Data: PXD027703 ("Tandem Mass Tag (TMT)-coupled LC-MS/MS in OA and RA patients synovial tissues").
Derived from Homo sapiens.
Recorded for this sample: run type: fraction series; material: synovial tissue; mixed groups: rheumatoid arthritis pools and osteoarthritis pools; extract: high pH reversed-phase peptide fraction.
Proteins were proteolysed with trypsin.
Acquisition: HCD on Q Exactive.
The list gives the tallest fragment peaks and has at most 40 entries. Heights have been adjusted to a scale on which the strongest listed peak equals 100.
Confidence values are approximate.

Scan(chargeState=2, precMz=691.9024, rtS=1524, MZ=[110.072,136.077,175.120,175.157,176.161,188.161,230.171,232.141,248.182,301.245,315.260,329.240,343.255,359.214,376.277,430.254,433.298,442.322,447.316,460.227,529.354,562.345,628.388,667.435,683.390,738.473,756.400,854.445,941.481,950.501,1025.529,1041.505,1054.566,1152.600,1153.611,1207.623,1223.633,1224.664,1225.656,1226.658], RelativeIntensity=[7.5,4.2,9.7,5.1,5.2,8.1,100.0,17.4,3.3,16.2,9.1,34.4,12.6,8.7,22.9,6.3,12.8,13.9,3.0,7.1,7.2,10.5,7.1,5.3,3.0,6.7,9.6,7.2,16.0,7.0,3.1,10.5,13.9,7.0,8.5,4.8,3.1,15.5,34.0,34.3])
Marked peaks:
  376.28 y1 +K[TMT6plex]
  433.30 y2 +G
  562.35 y3 +E
  854.45 y5 +YE
  941.48 y6 +S
  1054.57 y7 +I
  329.24 b1 +[TMT6plex]-V
  442.32 b2 +I
  529.35 b3 +S
  950.50 b6 +YEE
  301.25 a1
  683.39 p-NH3²⁺
  136.08 immonium Y
  230.17 cleaved tag
First choice: [TMT6plex]-VISYEEGK[TMT6plex] - 0.99
Modifications: a TMT 6/10/11-plex tag on the N-terminus and a TMT 6/10/11-plex tag on K8 | Chemical formula: C57[13C]8H105N11[15N]2O19 | Calculated monoisotopic mass: 1381.7859 Da | Precursor mass error: +3.2 ppm | Source protein: GTP-binding protein Rheb (RHEB, Q15382) | Residues: 128-135 | Protein's organism: Homo sapiens | Observed mass: 1381.790 Da | Stretches of unproven order: Y4-E5